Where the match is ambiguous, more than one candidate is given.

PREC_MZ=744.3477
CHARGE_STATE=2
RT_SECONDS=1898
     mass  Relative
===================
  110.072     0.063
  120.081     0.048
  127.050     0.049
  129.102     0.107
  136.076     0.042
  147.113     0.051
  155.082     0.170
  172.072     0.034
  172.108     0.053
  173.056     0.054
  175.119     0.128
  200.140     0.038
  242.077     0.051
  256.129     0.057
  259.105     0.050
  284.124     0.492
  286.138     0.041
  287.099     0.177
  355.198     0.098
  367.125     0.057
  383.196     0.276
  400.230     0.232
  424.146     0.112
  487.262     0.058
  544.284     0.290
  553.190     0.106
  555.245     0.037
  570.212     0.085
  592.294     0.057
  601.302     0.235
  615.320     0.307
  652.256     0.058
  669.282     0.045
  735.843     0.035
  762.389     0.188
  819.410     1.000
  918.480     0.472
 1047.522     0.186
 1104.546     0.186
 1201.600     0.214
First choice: N[+0.9840]GNPGEVGFAGSPGAR - fair, 80%; else NGN[+0.9840]PGEVGFAGSPGAR - speculative, 15%
These differ only in where the modification sits.
Precursor neutral mass: 1486.681 Da
Annotation (best match): y1 (175.119), y4 (400.230), y5 (487.262), y6 (544.284), y7 (615.320), y8 (762.389), y9 (819.410), y10 (918.480), y11 (1047.522), y12 (1104.546), y13 (1201.600), y13++ (601.302), b2 (173.056), b3 (287.099), b6 (570.212), b7 (669.282), y13-H2O++ (592.294), b4-NH3 (367.125), b5-NH3 (424.146), b6-NH3 (553.190), b7-NH3 (652.256), a3 (259.105), int PG (155.082), int GN (172.072), int PGE (284.124), int GEV (286.138), F immonium (120.081)

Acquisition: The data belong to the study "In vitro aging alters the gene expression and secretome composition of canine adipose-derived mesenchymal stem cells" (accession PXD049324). The specimen is from Canis lupus familiaris. The sample: strain: adipose-derived mesenchymal stem cells; material: secretome (conditioned culture medium); health: healthy donor; medium: serum-free DMEM low glucose, 48 h; extract: TCA/deoxycholate protein precipitation, trypsin digest. Proteins were subjected to digestion with trypsin. Acquired on Q Exactive Plus.